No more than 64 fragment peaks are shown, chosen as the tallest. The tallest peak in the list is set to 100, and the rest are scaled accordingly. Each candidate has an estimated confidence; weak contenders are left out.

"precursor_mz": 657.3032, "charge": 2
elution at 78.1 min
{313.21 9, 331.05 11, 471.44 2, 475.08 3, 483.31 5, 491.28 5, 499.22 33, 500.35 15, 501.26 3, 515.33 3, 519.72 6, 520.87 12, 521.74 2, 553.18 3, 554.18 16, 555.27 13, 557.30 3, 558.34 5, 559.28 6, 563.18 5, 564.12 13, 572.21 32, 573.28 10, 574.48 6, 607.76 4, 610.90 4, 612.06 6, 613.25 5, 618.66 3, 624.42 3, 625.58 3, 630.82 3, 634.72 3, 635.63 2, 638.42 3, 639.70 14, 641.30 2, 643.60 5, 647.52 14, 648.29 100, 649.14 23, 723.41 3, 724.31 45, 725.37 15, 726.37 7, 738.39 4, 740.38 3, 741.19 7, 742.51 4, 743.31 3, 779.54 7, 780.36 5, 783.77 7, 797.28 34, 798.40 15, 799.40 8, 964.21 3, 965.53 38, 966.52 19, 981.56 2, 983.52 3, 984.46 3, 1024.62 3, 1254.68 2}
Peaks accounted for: {"520.87": "y12++", "564.12": "y13++", "331.05": "b4", "515.33": "b6", "572.21": "b7", "740.38": "b9", "797.28": "b10", "499.22": "y5-H2O", "557.30": "y6-NH3", "313.21": "b4-H2O", "554.18": "b7-H2O", "641.30": "a8", "648.29": "prec-H2O++", "500.35": "y5-H2O isotope", "573.28": "b7 isotope", "798.40": "b10 isotope"}
First choice: GESGPSGPAGP(+15.99)TGAR
Confidence: more likely than not, 70%

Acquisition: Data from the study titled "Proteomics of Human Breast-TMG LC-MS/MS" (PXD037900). Experimental condition: organism: Homo sapiens; material: decellularized breast tissue extracellular matrix; method: nanoLC-MS/MS, LTQ-Orbitrap Elite. Protease: trypsin. Ions fragmented via CID. Fragment masses are of low resolution, good to about 0.5 m/z.